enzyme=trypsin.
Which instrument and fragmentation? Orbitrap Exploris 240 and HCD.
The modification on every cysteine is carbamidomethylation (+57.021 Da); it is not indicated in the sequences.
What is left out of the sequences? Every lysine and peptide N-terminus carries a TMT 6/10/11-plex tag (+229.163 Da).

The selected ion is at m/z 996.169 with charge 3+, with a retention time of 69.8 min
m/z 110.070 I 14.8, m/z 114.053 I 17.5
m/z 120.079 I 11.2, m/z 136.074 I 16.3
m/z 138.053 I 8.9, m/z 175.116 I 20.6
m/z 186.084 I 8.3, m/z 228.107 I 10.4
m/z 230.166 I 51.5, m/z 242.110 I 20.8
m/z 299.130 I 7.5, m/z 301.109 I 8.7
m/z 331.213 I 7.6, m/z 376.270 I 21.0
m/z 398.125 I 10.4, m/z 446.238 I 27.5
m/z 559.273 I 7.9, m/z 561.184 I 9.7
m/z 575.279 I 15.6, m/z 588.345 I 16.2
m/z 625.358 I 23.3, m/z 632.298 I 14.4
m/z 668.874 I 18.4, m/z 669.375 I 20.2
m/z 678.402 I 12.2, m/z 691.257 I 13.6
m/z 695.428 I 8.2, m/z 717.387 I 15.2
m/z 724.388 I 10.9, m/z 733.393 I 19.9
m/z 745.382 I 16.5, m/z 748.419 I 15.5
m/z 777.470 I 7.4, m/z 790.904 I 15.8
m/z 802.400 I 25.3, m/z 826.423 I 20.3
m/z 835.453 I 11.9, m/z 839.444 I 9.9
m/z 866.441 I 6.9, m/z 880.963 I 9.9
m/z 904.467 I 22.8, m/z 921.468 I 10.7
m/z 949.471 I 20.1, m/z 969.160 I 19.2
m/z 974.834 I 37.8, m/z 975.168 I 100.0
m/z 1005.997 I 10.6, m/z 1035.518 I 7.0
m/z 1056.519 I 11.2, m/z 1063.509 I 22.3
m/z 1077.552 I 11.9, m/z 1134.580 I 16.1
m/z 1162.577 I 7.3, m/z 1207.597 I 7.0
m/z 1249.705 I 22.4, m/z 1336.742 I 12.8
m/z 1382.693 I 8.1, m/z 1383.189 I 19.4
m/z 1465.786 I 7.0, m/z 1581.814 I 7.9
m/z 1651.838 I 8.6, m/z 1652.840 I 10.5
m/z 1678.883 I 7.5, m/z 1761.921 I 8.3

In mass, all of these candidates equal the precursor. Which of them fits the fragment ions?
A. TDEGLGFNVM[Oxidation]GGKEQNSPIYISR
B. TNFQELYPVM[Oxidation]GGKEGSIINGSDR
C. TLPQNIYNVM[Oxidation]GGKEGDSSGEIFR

TDEGLGFNVM[Oxidation]GGKEQNSPIYISR, option A. Count of matched b and y ions: 13 for A, 2 for B and 2 for C.

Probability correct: 0.99
Peak annotations:
ion	m/z
imm F	120.079
imm Y	136.074
y1	175.116
cleaved tag	230.166
internal NSP	299.130
b1	331.213
b2	446.238
b3	575.279
b4	632.298
a5	717.387
b5	745.382
y6	748.419
b6	802.400
y7	835.453
y13^2+	839.444
a7	921.468
b7	949.471
prec-CH4SO^3+	974.834
prec-CH4SO^3+ iso1	975.168
a8	1035.518
b8	1063.509
y9	1077.552
a9	1134.580
b9	1162.577